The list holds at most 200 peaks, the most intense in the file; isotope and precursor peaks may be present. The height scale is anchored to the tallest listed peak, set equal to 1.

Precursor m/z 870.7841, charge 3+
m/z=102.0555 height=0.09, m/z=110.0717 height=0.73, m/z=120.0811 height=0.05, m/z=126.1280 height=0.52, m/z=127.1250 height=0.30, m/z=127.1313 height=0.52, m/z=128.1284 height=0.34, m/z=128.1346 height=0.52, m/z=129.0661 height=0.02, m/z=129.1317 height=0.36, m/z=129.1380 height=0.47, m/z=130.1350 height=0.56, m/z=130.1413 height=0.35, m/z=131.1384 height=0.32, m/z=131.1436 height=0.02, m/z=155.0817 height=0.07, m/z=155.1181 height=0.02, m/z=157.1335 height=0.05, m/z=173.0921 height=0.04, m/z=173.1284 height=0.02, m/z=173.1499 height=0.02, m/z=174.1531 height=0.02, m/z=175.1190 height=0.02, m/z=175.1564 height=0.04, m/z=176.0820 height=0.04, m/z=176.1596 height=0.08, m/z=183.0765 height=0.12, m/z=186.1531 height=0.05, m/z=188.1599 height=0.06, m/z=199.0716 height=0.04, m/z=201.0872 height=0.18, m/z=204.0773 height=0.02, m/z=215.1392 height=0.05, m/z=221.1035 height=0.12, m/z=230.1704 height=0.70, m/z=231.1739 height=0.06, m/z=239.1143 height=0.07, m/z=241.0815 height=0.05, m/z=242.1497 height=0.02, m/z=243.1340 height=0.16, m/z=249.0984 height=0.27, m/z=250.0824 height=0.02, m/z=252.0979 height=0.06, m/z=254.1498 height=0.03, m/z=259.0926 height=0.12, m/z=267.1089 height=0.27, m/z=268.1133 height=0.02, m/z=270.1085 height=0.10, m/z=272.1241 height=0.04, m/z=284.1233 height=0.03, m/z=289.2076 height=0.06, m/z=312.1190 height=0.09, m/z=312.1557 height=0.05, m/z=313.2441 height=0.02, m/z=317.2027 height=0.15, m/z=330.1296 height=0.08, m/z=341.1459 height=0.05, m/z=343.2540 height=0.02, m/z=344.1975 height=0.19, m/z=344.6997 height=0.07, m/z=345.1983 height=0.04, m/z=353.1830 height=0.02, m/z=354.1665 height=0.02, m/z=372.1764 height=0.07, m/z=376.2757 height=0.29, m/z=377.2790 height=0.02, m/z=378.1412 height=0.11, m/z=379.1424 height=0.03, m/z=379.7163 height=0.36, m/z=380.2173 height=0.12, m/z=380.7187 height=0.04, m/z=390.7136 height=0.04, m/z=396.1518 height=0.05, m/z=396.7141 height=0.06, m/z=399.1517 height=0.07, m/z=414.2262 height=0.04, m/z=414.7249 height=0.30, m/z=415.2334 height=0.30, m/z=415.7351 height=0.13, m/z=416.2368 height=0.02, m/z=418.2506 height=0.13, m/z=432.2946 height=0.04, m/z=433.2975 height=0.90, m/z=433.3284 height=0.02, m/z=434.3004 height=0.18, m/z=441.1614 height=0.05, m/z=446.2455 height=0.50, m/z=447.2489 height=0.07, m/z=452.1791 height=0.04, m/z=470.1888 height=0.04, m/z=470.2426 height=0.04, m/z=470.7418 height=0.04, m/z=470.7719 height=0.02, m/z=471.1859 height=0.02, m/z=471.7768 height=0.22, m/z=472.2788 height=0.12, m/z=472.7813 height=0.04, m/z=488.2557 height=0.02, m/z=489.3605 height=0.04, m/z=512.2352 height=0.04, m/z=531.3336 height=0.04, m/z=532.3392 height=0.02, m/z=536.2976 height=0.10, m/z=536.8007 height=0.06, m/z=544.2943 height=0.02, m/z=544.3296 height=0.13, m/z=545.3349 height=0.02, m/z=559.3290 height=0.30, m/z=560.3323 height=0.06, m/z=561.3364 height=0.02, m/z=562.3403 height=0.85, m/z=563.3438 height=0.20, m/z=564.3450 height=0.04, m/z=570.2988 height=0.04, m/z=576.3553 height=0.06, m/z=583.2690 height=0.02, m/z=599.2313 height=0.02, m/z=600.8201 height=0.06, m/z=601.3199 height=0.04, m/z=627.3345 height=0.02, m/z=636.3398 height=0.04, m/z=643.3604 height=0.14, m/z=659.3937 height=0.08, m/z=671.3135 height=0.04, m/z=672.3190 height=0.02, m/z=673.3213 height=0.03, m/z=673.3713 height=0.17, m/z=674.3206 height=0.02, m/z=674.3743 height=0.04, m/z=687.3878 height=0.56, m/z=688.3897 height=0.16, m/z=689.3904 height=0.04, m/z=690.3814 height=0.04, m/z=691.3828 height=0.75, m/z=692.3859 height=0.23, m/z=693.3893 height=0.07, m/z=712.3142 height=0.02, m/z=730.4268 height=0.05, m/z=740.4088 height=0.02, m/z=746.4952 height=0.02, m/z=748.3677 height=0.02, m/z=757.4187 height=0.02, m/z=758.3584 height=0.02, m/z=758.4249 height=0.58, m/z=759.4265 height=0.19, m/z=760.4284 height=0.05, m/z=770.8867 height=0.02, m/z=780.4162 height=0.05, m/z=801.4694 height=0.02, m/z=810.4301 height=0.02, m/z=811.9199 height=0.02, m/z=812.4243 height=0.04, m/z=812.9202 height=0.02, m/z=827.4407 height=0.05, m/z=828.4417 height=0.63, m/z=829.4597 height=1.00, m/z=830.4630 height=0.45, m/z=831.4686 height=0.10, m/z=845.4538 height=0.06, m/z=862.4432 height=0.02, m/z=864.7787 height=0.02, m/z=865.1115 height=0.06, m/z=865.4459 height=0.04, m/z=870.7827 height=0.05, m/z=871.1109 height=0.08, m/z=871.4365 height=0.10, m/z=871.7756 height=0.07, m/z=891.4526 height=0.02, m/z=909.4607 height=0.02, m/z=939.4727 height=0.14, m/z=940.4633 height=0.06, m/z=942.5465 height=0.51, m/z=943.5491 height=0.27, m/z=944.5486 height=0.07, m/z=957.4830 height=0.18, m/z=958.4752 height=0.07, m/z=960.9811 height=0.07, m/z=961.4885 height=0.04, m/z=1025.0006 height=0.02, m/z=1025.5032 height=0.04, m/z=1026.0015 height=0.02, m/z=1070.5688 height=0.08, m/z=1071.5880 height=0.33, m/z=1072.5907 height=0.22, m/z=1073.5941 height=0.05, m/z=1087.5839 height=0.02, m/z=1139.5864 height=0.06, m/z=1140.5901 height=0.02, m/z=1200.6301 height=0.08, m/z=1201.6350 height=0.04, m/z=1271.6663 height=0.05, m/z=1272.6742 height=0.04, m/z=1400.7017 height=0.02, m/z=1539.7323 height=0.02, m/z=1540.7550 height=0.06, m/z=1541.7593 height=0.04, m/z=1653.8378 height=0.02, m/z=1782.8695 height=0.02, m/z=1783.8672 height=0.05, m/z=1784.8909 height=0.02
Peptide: (tmt)-SELQAALEEAEAS(-h2o)LEHEEGK(tmt) [90%]
Mods: a TMT 6/10/11-plex tag on the N-terminus, dehydration on S13 and a TMT 6/10/11-plex tag on K20
Molecular formula: C106[13C]8H182N26[15N]2O41
Share of listed intensity explained: 81%
Bonds covered: 19 of 19
Source protein: Myosin-1 (Myh1, Q5SX40)
Protein positions: 1545-1564
Organism: Mus musculus
Order taken from the database: none
Fragment ions: y1 +K(tmt) 376.2757, y2 +G 433.2975, y3 +E 562.3403, y4 +E 691.3828, y5 +H 828.4417, y5 2+ 414.7249, y6 +E 957.4830, y7 +L 1070.5688, y8 +S(-h2o) 1139.5864, y8 2+ 570.2988, b1 +(tmt)-S 317.2027, b2 +E 446.2455, b3 +L 559.3290, b4 +Q 687.3878, b5 +A 758.4249, b6 +A 829.4597, b7 +L 942.5465, b8 +E 1071.5880, b9 +E 1200.6301, b10 +A 1271.6663, b11 +E 1400.7017, b17 2+ 1025.0006, y3-H2O 544.3296, y4-H2O 673.3713, y5-H2O 810.4301, y6-H2O 939.4727, y6-NH3 940.4633, y6-H2O 2+ 470.2426, b5-H2O 740.4088, a1 289.2076, a2 418.2506, a3 531.3336, a4 659.3937, a5 730.4268, a6 801.4694, p-H2O 3+ 864.7787, p-NH3 3+ 865.1115, p 3+ 870.7827, internal EA-CO 173.0921, internal EA-H2O 183.0765, internal EA 201.0872, internal EL-CO 215.1392, internal EH-CO 239.1143, internal EE-H2O 241.0815, internal LQ 242.1497, internal EL 243.1340, internal EH-H2O 249.0984, internal EAS(-h2o)-H2O 252.0979, internal AS(-h2o)L 254.1498, internal EE 259.0926, internal EH 267.1089, internal EAS(-h2o) 270.1085, internal AEA 272.1241, internal EEA-H2O 312.1190, internal S(-h2o)LE 312.1557, internal EEA 330.1296, internal AEAS(-h2o) 341.1459, internal LEE-H2O 354.1665, internal LEE 372.1764, internal EHE-H2O 378.1412, internal EHE 396.1518, E immonium 102.0555, H immonium 110.0717, tag ion 230.1704, reporter ion 126.1280, reporter ion 127.1250, reporter ion 127.1313, reporter ion 128.1284, reporter ion 128.1346, reporter ion 129.1317, reporter ion 129.1380, reporter ion 130.1350, reporter ion 130.1413, reporter ion 131.1384, reporter ion 131.1436, tag ion isotope 231.1739, internal EH isotope 268.1133, y1 isotope 377.2790, internal EHE-H2O isotope 379.1424, y2 isotope 434.3004, b2 isotope 447.2489, y6-H2O 2+ isotope 470.7418, a3 isotope 532.3392, y3-H2O isotope 545.3349, b3 isotope 560.3323, b3 2nd isotope 561.3364, y3 isotope 563.3438, y3 2nd isotope 564.3450, y4-H2O isotope 674.3743, b4 isotope 688.3897, b4 2nd isotope 689.3904, y4 isotope 692.3859, y4 2nd isotope 693.3893, b5 isotope 759.4265, b5 2nd isotope 760.4284, b6 isotope 830.4630, b6 2nd isotope 831.4686, p-NH3 3+ isotope 865.4459, p 3+ isotope 871.1109, b7 isotope 943.5491, b7 2nd isotope 944.5486, b17 2+ isotope 1025.5032, b17 2+ 2nd isotope 1026.0015, b8 isotope 1072.5907, b8 2nd isotope 1073.5941, y8 isotope 1140.5901, b9 isotope 1201.6350, b10 isotope 1272.6742

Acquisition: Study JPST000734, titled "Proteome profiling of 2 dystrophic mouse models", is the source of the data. Sample organism: Mus musculus. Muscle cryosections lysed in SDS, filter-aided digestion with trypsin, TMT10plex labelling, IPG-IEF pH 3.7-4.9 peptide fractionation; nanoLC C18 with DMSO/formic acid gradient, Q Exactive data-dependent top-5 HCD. Recorded for this sample: strain: C57BL/6 background; material: tibialis anterior muscle; health: mixed: healthy and Duchenne muscular dystrophy models; time: 80 weeks of age; multiplexed genotypes: wild type, mdx, mdx52 (3 mice each); fraction: IEF fraction 30. Digestion of the proteins employed trypsin. MS instrument: Q Exactive | fragmentation: HCD.